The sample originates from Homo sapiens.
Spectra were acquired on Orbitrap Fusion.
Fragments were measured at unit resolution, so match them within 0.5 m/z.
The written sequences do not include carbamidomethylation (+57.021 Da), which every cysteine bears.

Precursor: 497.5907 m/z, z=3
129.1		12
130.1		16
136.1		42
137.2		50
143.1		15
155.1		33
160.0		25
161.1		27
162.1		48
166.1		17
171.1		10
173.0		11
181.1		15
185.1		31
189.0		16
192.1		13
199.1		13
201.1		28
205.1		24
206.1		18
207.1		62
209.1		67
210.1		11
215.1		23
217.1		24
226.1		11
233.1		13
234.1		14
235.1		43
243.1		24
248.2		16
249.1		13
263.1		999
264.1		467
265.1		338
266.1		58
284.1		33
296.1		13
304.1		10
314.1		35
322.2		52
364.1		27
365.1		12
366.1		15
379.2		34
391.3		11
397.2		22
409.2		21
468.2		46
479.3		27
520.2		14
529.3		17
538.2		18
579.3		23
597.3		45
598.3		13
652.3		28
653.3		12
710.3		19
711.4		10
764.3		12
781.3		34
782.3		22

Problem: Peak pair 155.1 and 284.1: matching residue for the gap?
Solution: The gap amounts to 129.0; the matching residue is glutamate (E) at residue mass 129.0.

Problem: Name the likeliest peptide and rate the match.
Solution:
* AHLSENELEALEK[Label:13C(6)15N(2)] - 0.99

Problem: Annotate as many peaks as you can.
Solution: 137.2 (y1-H2O) | 155.1 (y1) | 205.1 (b4^2+) | 209.1 (b2) | 284.1 (y2) | 322.2 (b3) | 379.2 (y3-H2O) | 397.2 (y3) | 409.2 (b4) | 579.3 (y5-H2O) | 597.3 (y5) | 598.3 (y5 iso1) | 652.3 (b6) | 653.3 (b6 iso1) | 781.3 (b7)

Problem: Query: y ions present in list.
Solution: y1, y2, y3 and y5.

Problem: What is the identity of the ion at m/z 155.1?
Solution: You are looking at y1 at m/z 155.1, which corresponds to the last residue (K), charge 1+.

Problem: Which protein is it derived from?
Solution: RNA-binding protein 10 (RBM10, P98175), residues 794 to 806.